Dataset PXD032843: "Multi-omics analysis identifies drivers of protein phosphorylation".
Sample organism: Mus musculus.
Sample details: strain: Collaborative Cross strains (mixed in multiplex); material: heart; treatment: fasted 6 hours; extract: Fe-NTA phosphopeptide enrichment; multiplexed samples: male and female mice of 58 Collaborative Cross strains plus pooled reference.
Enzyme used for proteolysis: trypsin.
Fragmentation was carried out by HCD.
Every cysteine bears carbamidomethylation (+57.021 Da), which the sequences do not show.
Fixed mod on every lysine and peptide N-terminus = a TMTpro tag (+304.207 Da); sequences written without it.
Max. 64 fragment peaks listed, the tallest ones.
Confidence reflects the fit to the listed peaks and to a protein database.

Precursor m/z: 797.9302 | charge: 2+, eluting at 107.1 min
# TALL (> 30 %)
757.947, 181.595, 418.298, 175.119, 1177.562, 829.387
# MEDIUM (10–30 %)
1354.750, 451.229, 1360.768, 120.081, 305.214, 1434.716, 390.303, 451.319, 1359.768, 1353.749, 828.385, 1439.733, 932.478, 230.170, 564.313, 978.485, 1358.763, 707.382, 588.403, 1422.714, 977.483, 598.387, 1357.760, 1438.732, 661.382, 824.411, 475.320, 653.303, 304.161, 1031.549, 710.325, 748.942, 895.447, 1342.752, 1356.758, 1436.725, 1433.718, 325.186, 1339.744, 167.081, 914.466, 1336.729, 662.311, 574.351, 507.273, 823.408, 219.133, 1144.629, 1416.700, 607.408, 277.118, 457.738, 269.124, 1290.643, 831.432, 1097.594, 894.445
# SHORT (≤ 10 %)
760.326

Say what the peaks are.
y1 +R (175.119); y2 +E (304.161); y3 +F (451.229); y4 +L (564.313); y9 (1177.562); b1 +L (418.298); b2 +G (475.320); b3 +I (588.403); b4 +Y[Phospho] (831.432); b5 +T (932.478); b6 +V (1031.549); b7 +L (1144.629); b5-H2O (914.466); a1 (390.303); precursor-H3PO4++ (748.942); Imm-F (120.081); tag ion (305.214)

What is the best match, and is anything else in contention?
LGIY[Phospho]TVLFER
Certainty: 99%
Runners-up: none

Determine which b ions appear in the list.
b1, b2, b3, b4, b5, b6 and b7.

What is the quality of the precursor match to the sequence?
m/z (calc) = 797.9319; error = -2.1 ppm.